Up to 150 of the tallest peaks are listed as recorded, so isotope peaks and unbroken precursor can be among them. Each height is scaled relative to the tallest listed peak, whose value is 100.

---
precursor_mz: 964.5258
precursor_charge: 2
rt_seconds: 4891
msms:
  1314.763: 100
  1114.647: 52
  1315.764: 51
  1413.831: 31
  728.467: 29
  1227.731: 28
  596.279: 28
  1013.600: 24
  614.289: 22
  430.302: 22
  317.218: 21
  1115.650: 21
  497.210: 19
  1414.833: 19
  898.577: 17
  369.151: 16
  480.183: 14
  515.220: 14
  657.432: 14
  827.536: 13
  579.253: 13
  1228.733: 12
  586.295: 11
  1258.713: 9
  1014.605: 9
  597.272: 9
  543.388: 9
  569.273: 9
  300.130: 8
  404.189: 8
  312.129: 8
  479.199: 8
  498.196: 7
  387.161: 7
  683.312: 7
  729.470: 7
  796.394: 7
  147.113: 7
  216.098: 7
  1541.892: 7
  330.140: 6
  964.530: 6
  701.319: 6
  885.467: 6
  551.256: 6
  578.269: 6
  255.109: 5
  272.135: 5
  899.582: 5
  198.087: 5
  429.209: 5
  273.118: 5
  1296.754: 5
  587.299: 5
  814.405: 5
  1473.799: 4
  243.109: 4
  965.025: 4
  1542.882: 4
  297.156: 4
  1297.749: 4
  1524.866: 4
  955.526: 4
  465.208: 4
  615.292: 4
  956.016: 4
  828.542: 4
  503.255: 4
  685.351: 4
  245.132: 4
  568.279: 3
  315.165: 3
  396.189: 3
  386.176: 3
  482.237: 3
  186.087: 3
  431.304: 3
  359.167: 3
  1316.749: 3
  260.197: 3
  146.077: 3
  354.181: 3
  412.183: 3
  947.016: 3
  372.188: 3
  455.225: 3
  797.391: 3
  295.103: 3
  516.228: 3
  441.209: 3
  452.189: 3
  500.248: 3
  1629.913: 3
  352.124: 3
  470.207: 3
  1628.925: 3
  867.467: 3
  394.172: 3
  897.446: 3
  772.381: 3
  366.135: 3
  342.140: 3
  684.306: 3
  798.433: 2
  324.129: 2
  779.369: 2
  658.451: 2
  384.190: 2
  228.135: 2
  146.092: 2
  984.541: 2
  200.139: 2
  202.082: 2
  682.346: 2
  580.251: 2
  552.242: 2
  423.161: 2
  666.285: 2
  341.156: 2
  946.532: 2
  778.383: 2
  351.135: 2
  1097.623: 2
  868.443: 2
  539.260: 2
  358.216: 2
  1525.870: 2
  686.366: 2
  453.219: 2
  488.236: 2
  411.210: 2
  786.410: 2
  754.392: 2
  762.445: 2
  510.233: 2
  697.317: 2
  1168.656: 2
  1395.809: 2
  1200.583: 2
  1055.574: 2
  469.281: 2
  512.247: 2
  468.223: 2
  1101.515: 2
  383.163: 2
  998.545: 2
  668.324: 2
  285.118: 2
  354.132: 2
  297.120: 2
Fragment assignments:
147.113  y1 +K
260.197  y2 +I
317.218  y3 +G
430.302  y4 +L
543.388  y5 +I
657.432  y6 +N
728.467  y7 +A
827.536  y8 +V
898.577  y9 +A
1013.600  y10 +D
1114.647  y11 +T
1227.731  y12 +L
1314.763  y13 +S
1413.831  y14 +V
1541.892  y15 +Q
1628.925  y16 +S
186.087  b3 +GGA
243.109  b4 +G
300.130  b5 +G
387.161  b6 +S
515.220  b7 +Q
614.289  b8 +V
701.319  b9 +S
814.405  b10 +L
1101.515  b13 +TDA
1200.583  b14 +V
1097.623  y11-NH3
1296.754  y13-H2O
1395.809  y14-H2O
1524.866  y15-NH3
762.445  y15-H2O++
369.151  b6-H2O
497.210  b7-H2O
498.196  b7-NH3
596.279  b8-H2O
683.312  b9-H2O
796.394  b10-H2O
897.446  b11-H2O
272.135  a5
359.167  a6
586.295  a8
786.410  a10
955.526  prec-H2O++
956.016  prec-NH3++
964.530  prec++
198.087  int. SQ-H2O
200.139  int. QV-CO
202.082  int. GGS
216.098  int. SQ
228.135  int. QV
255.109  int. GSQ-H2O
273.118  int. GSQ
297.156  int. SQV-H2O
315.165  int. SQV
330.140  int. GGSQ
372.188  int. GSQV
431.304  y4 isotope
516.228  b7 isotope
587.299  a8 isotope
615.292  b8 isotope
729.470  y7 isotope
797.391  b10-H2O isotope
828.542  y8 isotope
899.582  y9 isotope
965.025  prec++ isotope
1014.605  y10 isotope
1115.650  y11 isotope
1228.733  y12 isotope
1297.749  y13-H2O isotope
1315.764  y13 isotope
1414.833  y14 isotope
1525.870  y15-NH3 isotope
1542.882  y15 isotope
Top candidate: GGAGGSQVSLTDAVANILGIK, high, 99%
Modified residues: none
Calculated monoisotopic mass: 1927.0375 Da
Intensity explained: 75%
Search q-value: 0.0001
Protein: Fatty acid synthase (PSYICH_LOCUS15116, A0A9P0DBQ1)
Location: 2007-2027
Species: Psylliodes chrysocephalus
Precursor neutral mass: 1927.037 Da
Residues whose order the peaks leave open: G1-A3

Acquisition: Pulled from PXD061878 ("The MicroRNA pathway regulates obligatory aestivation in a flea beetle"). The sample material stems from Psylliodes chrysocephalus. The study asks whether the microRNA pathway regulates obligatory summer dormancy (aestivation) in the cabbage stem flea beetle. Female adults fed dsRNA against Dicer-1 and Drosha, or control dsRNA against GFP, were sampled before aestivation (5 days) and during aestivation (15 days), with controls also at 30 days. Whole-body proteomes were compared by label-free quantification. The sample: material: whole body, adult females (pool of 4). Digestion protease: trypsin. Instrument: Q Exactive (fragmentation by HCD).